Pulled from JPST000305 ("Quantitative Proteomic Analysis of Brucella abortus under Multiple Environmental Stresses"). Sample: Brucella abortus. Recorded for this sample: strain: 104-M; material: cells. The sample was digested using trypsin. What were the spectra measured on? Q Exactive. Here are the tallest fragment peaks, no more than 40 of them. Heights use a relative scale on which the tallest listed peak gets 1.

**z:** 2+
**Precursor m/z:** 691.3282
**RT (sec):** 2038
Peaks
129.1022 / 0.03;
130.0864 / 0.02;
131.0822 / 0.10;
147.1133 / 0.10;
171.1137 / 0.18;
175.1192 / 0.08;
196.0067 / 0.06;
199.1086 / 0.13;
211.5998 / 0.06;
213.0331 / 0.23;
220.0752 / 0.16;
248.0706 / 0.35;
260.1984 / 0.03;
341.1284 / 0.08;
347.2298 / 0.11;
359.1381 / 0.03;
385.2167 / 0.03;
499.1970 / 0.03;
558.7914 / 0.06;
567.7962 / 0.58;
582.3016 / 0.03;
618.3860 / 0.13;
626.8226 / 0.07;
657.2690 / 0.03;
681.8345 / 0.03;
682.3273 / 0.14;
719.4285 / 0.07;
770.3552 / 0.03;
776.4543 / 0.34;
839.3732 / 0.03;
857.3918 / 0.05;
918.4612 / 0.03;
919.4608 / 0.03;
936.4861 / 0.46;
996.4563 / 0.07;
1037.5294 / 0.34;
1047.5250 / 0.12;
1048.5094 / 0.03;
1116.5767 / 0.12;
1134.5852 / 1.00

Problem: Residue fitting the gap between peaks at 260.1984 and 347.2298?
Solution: They sit 87.0314 apart, and that matches serine (S) (residue mass 87.0320).

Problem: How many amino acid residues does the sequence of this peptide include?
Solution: The peptide is 13 residues long.

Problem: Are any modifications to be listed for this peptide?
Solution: Yes, it is modified: carbamidomethylation on C2 and carbamidomethylation on C5.

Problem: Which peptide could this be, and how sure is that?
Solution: SC[+57.0215]PTC[+57.0215]GTGTLSLK (secure)

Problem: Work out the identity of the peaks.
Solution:
y1-18 129.1022
y1-17 130.0864
y1 147.1133
int(PT-28) 171.1137
int(PT) 199.1086
a2 220.0752
b2 248.0706
y2 260.1984
int(C[+57.0215]PT-18) 341.1284
y3 347.2298
int(C[+57.0215]PT) 359.1381
y11-18^2+ 558.7914
y11^2+ 567.7962
y6 618.3860
precursor-18^2+ 682.3273
y7 719.4285
y8 776.4543
y9-17 919.4608
y9 936.4861
y10 1037.5294
y11-18 1116.5767
y11 1134.5852

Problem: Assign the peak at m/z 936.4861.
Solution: The ion observed at m/z 936.4861 is y9. It represents the last 9 residues (CGTGTLSLK), charge 1+.

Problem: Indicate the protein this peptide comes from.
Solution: DNA topoisomerase 1 (topA, Q578A3), residues 604 to 616.

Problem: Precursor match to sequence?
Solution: Calc. m/z 691.3261, error +3.0 ppm.